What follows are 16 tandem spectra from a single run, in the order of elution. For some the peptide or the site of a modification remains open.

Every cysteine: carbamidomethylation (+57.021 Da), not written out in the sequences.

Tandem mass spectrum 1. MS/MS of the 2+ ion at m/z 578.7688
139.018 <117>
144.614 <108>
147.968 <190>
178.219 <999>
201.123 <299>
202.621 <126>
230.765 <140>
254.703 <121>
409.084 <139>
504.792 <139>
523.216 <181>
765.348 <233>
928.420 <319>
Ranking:
  DLYK(gg)CSEK (confidence 90%)
Backbone bonds with an ion: 3 of 7
Annotated peaks: 201.123 [a2] | 523.216 [y4] | 765.348 [y5] | 928.420 [y6]

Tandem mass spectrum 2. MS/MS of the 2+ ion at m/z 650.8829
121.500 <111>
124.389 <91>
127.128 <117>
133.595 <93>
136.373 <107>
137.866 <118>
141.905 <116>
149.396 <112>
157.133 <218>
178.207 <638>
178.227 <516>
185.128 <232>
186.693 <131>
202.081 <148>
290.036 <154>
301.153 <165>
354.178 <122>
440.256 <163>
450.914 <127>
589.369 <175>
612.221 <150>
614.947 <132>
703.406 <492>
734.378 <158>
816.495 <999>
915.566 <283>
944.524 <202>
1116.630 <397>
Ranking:
  IASNVLNTK(gg)VK (confidence 70%)
  IASNVLNTKVK(gg) (confidence 25%)
The site of the modification is ambiguous.
Annotated peaks for the leading candidate: 157.133 [a2] | 185.128 [b2] | 202.081 [int(SN)] | 301.153 [int(SNV)] | 589.369 [y4] | 703.406 [y5] | 816.495 [y6] | 915.566 [y7] | 1116.630 [y9]

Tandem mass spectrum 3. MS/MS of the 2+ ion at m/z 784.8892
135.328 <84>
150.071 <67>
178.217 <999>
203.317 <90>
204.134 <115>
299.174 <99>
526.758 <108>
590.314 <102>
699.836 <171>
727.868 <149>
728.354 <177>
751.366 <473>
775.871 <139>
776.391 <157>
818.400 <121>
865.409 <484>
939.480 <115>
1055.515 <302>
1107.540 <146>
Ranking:
  IGGSFK(gg)NPSSFEGK (confidence 90%)
Backbone bonds with an ion: 6 of 13
Annotated peaks: 204.134 [y2] | 699.836 [y12(2+)] | 728.354 [y13(2+)] | 751.366 [y7] | 775.871 [parent-H2O(2+)] | 818.400 [b7] | 865.409 [y8] | 1107.540 [y9]

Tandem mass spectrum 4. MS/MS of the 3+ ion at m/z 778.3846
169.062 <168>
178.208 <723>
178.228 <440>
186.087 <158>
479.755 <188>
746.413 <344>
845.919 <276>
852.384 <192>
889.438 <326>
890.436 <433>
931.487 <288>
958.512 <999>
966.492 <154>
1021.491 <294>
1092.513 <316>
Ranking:
  GQESAGIVTSDGSSVPTFK(gg)SHK (confidence 55%)
  GQESAGIVTSDGSSVPTFKSHK(gg) (confidence 5%)
The site of the modification is ambiguous.
Annotated peaks for the leading candidate: 169.062 [b2-NH3] | 186.087 [b2] | 479.755 [y7(2+)] | 845.919 [y15(2+)] | 958.512 [y7] | 966.492 [y18(2+)]

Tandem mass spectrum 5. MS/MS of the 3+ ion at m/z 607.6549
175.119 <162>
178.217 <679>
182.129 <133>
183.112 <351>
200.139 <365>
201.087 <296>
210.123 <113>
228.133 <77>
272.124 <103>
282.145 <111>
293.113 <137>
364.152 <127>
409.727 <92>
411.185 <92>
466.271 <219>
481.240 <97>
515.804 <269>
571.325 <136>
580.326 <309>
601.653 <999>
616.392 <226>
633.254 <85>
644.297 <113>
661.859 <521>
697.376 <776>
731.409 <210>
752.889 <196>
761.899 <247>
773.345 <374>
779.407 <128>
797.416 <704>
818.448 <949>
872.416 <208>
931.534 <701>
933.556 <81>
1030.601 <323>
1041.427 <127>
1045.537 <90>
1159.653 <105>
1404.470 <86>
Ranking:
  QVAEAYEVLSDAK(gg)KR (confidence 60%)
  QVAEAYEVLSDAKK(gg)R (confidence 35%)
The site of the modification is ambiguous.
Annotated peaks for the leading candidate: 175.119 [y1] | 200.139 [a2] | 201.087 [int(AE)] | 210.123 [b2-H2O] | 228.133 [b2] | 272.124 [int(AEA)] | 282.145 [b3-NH3] | 293.113 [int(YE)] | 364.152 [int(EAY)] | 409.727 [y6(2+)] | 411.185 [b4-NH3] | 466.271 [y7(2+)] | 481.240 [b5-H2O] | 515.804 [y8(2+)] | 571.325 [y9-H2O(2+)] | 580.326 [y9(2+)] | 601.653 [parent-H2O(3+)] | 616.392 [y4] | 644.297 [b6-H2O] | 661.859 [y10(2+)] | 697.376 [y11(2+)] | 731.409 [y5] | 752.889 [y12-H2O(2+)] | 761.899 [y12(2+)] | 773.345 [b7-H2O] | 797.416 [y13(2+)] | 818.448 [y6] | 872.416 [b8-H2O] | 931.534 [y7] | 1030.601 [y8] | 1159.653 [y9]

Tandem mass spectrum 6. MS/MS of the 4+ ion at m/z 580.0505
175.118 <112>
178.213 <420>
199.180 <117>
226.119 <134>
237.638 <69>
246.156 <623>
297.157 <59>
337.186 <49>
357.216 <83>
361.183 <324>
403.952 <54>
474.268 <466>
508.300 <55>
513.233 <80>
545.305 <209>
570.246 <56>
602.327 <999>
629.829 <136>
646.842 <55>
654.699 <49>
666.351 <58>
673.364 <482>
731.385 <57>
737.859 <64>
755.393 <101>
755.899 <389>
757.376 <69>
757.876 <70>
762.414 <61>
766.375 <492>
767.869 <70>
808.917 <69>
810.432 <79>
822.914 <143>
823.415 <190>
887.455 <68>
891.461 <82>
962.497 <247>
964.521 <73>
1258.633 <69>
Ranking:
  KEVK(gg)YEAPQATDGLAGALDAR (confidence 65%)
  K(gg)EVKYEAPQATDGLAGALDAR (confidence 35%)
The site of the modification is ambiguous.
Annotated peaks for the leading candidate: 175.118 [y1] | 226.119 [int(PQ)] | 237.638 [y4(2+)] | 246.156 [y2] | 297.157 [int(APQ)] | 337.186 [y7(2+)] | 357.216 [b3] | 361.183 [y3] | 474.268 [y4] | 513.233 [int(PQATD)] | 545.305 [y5] | 602.327 [y6] | 629.829 [b10(2+)] | 673.364 [y7] | 737.859 [b12(2+)] | 757.376 [b13-H2O(2+)] | 757.876 [b13-H2O(2+)+i] | 762.414 [b5] | 766.375 [b13(2+)] | 822.914 [b14(2+)] | 823.415 [b14(2+)+i] | 891.461 [b6] | 962.497 [b7] | 1258.633 [b10]

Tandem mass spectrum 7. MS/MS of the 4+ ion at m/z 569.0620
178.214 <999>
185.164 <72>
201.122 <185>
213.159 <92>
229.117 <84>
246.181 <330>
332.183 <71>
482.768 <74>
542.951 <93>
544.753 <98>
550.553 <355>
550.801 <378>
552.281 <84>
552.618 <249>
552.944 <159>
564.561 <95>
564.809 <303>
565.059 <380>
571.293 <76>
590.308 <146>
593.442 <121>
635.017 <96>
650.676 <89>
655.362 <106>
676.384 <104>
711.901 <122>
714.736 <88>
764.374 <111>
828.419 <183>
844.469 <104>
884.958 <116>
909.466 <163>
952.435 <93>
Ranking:
  QK(gg)TLEHLQLSHDQLLEVK (confidence 90%)
Backbone bonds with an ion: 5 of 17
Annotated peaks: 246.181 [y2] | 482.768 [b7(2+)] | 564.561 [parent-H2O(4+)] | 564.809 [parent-NH3(4+)] | 565.059 [parent-NH3(4+)+i] | 635.017 [y16(3+)] | 655.362 [y11(2+)] | 711.901 [y12(2+)] | 764.374 [b12-NH3(2+)] | 828.419 [b13-NH3(2+)] | 844.469 [y7] | 884.958 [b14-NH3(2+)]

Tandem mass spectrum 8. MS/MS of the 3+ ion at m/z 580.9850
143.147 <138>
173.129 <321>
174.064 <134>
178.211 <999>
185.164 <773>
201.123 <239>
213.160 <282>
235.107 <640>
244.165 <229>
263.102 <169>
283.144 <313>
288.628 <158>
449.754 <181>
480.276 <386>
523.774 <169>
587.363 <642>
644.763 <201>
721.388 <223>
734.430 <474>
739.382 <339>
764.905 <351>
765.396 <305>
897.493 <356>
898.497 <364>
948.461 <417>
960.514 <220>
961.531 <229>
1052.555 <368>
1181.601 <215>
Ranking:
  LVSFLEAK(gg)AENLHR (confidence 90%)
Backbone bonds with an ion: 5 of 13
Annotated peaks: 185.164 [a2] | 213.160 [b2] | 721.388 [y11(2+)] | 739.382 [y6] | 764.905 [y12(2+)] | 1052.555 [y8] | 1181.601 [y9]

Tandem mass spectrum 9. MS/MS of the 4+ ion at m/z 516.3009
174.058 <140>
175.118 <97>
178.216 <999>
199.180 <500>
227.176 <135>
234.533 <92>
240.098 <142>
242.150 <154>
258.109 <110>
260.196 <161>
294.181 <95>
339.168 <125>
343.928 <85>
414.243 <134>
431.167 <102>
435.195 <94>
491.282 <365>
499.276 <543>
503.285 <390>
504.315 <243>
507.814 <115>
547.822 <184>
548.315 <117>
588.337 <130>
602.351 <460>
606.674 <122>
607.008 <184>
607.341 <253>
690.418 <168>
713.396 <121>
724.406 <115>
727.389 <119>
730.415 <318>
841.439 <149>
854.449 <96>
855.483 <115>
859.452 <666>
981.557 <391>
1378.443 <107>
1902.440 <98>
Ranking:
  LLQSGGAK(gg)VLPGHSVPLFK (confidence 90%)
Backbone bonds with an ion: 8 of 18
Annotated peaks: 199.180 [a2] | 227.176 [b2] | 294.181 [y2] | 414.243 [y7(2+)] | 491.282 [y9(2+)] | 504.315 [y4] | 547.822 [y10(2+)] | 690.418 [y6] | 730.415 [b14(2+)] | 981.557 [y9]

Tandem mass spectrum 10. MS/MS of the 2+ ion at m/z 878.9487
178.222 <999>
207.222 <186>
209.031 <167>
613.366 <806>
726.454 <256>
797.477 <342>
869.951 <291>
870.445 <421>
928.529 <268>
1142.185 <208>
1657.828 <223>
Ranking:
  QAEEEK(gg)MALPELVR (confidence 90%)
Backbone bonds with an ion: 4 of 13
Annotated peaks: 613.366 [y5] | 726.454 [y6] | 797.477 [y7] | 869.951 [parent-H2O(2+)] | 870.445 [parent-NH3(2+)] | 928.529 [y8]

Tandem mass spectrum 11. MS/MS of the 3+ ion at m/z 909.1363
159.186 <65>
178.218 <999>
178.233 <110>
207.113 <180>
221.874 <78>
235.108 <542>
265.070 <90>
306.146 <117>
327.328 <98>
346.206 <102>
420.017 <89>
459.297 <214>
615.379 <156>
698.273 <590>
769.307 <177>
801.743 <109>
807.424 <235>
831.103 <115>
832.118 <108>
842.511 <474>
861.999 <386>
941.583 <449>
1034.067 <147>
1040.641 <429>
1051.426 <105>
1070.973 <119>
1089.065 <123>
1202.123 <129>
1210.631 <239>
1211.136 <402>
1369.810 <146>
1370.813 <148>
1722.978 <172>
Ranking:
  YAAPEQNNDPQQSK(gg)VVNLGVLAQK (confidence 90%)
Backbone bonds with an ion: 10 of 23
Annotated peaks: 207.113 [a2] | 235.108 [b2] | 306.146 [b3] | 346.206 [y3] | 459.297 [y4] | 615.379 [y6] | 698.273 [int(PEQNND)] | 807.424 [y21(3+)] | 831.103 [y22(3+)] | 842.511 [y8] | 861.999 [y15(2+)] | 941.583 [y9] | 1040.641 [y10] | 1089.065 [y19-NH3(2+)] | 1202.123 [y21-NH3(2+)] | 1210.631 [y21(2+)] | 1211.136 [y21(2+)+i] | 1369.810 [y12] | 1370.813 [y12+i] | 1722.978 [y15]

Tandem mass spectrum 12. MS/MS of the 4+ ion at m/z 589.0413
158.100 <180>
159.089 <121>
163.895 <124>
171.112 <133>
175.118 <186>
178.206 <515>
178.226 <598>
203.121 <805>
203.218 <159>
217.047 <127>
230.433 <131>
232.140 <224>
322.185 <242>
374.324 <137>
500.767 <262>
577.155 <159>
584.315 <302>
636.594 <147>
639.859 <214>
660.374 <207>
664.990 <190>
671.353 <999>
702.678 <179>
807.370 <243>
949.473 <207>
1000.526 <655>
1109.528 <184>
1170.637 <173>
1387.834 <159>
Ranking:
  MVQVHELGCEGISK(gg)SYVFR (confidence 90%)
Backbone bonds with an ion: 6 of 18
Annotated peaks: 171.112 [int(LG)] | 175.118 [y1] | 203.121 [a2] | 322.185 [y2] | 500.767 [y7(2+)] | 584.315 [y4] | 671.353 [y5] | 1000.526 [y7] | 1170.637 [y9]

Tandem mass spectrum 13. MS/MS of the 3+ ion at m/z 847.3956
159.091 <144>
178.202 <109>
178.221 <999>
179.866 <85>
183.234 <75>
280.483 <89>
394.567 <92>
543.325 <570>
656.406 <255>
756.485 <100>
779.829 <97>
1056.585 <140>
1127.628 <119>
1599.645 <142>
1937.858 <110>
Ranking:
  SPMNTSWCSFNTADWVLPGK(gg)K (confidence 85%)
  SPMNTSWCSFNTADWVLPGKK(gg) (confidence 5%)
The site of the modification is ambiguous.
Backbone bonds with an ion: 5 of 20
Annotated peaks for the leading candidate: 159.091 [imm. W] | 543.325 [y4] | 656.406 [y5] | 1056.585 [y8] | 1127.628 [y9] | 1599.645 [b14]

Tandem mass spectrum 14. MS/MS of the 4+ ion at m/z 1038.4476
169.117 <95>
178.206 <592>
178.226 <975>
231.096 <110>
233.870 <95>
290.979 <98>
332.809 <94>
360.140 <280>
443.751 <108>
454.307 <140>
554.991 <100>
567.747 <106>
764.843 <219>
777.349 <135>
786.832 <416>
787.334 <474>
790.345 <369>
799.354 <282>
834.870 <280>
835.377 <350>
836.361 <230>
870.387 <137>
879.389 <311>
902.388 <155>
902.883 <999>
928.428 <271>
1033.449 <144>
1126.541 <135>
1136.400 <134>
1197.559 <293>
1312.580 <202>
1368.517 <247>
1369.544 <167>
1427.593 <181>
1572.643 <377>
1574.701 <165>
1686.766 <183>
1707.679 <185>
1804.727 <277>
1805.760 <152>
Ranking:
  LGLGIDEDDPTADDTSAAVTEEMPPLEGDDDTSRMEEVD (confidence 90%)
Backbone bonds with an ion: 10 of 38
Annotated peaks: 360.140 [int(TEE)] | 454.307 [b5] | 902.883 [y16(2+)] | 928.428 [b9] | 1126.541 [b11] | 1197.559 [b12] | 1312.580 [b13] | 1368.517 [y12] | 1427.593 [b14] | 1686.766 [b17] | 1707.679 [y15] | 1804.727 [y16]

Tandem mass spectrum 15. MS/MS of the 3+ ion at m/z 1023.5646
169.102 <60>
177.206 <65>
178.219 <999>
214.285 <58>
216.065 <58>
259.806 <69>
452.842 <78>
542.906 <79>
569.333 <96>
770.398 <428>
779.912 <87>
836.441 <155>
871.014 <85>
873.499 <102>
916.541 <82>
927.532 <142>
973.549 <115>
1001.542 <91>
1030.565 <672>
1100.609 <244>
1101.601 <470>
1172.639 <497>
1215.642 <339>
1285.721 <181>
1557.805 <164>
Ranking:
  APFPLYALQVDPSTGLLIAAGGGGAAK(gg)TGIK (confidence 85%)
  APFPLYALQVDPSTGLLIAAGGGGAAKTGIK(gg) (confidence 5%)
The site of the modification is ambiguous.
Backbone bonds with an ion: 10 of 30
Annotated peaks for the leading candidate: 569.333 [int(PSTGLL)] | 873.499 [b8] | 927.532 [y20(2+)] | 973.549 [y10] | 1001.542 [b9] | 1030.565 [y11] | 1100.609 [b10] | 1101.601 [y12] | 1172.639 [y13] | 1215.642 [b11] | 1285.721 [y14] | 1557.805 [b15]

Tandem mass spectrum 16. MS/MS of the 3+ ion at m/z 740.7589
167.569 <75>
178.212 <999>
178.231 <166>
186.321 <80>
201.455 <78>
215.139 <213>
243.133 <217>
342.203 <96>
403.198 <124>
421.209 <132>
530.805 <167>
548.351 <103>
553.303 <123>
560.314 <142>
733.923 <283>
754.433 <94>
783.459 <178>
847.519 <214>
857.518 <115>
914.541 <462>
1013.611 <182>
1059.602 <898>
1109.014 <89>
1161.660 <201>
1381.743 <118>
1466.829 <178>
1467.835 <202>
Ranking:
  ELVEIAVPENLVGAILGK(gg)GGK (confidence 70%)
  ELVEIAVPENLVGAILGKGGK(gg) (confidence 15%)
The site of the modification is ambiguous.
Annotated peaks for the leading candidate: 215.139 [a2] | 243.133 [b2] | 342.203 [b3] | 560.314 [y5] | 733.923 [y14(2+)] | 754.433 [b7] | 783.459 [y15(2+)] | 857.518 [y8] | 914.541 [y9] | 1013.611 [y10] | 1466.829 [y14] | 1467.835 [y14+i]

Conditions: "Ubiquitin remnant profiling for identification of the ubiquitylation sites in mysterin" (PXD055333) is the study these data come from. Sample species: Homo sapiens. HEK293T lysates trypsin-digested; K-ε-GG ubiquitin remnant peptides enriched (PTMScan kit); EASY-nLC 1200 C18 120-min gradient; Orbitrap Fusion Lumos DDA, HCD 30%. Recorded for this sample: strain: HEK293T; material: cells; genotype: mysterin RZ finger mutant (H4509A) overexpression; extract: K-ε-GG ubiquitin remnant peptide enrichment. Proteins were subjected to digestion with trypsin. Acquisition: HCD on Orbitrap Fusion Lumos.